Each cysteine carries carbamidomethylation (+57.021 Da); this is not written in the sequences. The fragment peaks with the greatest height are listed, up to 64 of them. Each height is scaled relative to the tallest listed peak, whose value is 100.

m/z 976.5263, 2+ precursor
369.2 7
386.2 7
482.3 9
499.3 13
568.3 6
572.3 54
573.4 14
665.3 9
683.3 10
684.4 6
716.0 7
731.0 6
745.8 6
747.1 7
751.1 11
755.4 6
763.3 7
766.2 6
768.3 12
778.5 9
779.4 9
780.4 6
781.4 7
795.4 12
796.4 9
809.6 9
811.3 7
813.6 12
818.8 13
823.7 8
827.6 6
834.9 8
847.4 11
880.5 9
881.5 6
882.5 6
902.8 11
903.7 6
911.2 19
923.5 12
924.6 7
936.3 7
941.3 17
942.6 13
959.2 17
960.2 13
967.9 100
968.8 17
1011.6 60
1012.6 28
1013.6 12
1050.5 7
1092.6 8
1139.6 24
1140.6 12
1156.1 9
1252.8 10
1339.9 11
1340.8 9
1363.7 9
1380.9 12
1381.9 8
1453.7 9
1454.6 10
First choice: QGSLINSLKPSGPTPASGQL (confidence 99%)
Theoretical neutral mass: 1951.0375 Da
Precursor error: +0.3 ppm
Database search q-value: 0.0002
Protein: Nuclear pore complex protein Nup214 (NUP214, P35658)
Position in protein: 1165-1184
Species: Homo sapiens
Order taken from the database: Q1-I5, P10-S11, G12-T14, P15-Q19
Peak annotations:
p-18(2+)	967.9
y11	1011.6
y6	572.3
y11 M+1	1012.6
y12	1139.6
b19(2+)	911.2
b9	941.3
y6 M+1	573.4
b5	499.3
y12 M+1	1140.6
b14	1380.9
b9-18	923.5
b8	813.6
b8-18	795.4
y14	1339.9
y15 M+1	1454.6
y13	1252.8
b7-17	683.3
y15	1453.7
b14-17	1363.7
b5-17	482.3
y14 M+1	1340.8
b14 M+1	1381.9
b4-17	369.2
y9	827.6

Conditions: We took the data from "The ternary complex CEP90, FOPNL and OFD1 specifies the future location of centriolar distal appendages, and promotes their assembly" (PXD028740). Organism(s): Homo sapiens. The proteins were cleaved with trypsin. The measurements used Orbitrap Fusion as the mass spectrometer and CID for fragmentation. Fragment tolerance: 0.5 m/z.